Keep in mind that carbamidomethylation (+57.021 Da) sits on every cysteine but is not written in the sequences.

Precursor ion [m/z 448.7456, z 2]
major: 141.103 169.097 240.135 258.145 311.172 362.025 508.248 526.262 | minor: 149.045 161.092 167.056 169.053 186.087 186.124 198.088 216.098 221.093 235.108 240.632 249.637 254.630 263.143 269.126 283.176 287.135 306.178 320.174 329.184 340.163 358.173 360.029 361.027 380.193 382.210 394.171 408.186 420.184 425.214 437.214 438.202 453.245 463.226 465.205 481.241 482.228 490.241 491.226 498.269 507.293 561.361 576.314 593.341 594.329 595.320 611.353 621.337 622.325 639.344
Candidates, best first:
- PAAANTIPAA - 99%
Mods: none
Molecular formula: C39H65N11O13
Monoisotopic mass: 895.4763 Da
Precursor mass error: +0.4 ppm
Share of listed intensity explained: 77%
Bond coverage: 7 of 9
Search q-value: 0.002
Source protein: Coatomer subunit beta (LOC113506617, A0A7E5WWN3)
Measured neutral mass: 895.477 Da
Order taken from the database: P1-A2
Annotated peaks:
| m/z | ion |
|---|---|
| 161.092 | y2 |
| 258.145 | y3 |
| 169.097 | b2 |
| 240.135 | b3 |
| 311.172 | b4 |
| 425.214 | b5 |
| 526.262 | b6 |
| 639.344 | b7 |
| 408.186 | b5-NH3 |
| 508.248 | b6-H2O |
| 621.337 | b7-H2O |
| 622.325 | b7-NH3 |
| 141.103 | a2 |
| 283.176 | a4 |
| 498.269 | a6 |
| 611.353 | a7 |
| 186.087 | internal-AN |
| 198.088 | internal-NT-H2O |
| 216.098 | internal-NT |
| 269.126 | internal-ANT-H2O |
| 287.135 | internal-ANT |
| 329.184 | internal-NTI |
| 358.173 | internal-AANT |

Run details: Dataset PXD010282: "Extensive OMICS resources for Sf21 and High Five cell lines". The study's record names Spodoptera frugiperda and Trichoplusia ni. Sample conditions: strain: High Five; material: cells; extract: tryptic peptides, high pH reversed-phase prefractionated; method: MaxQuant Andromeda peak list, HCD FTMS. The protease here was trypsin. Processing: isotope clusters collapsed and converted to charge 1; other peaks left as measured.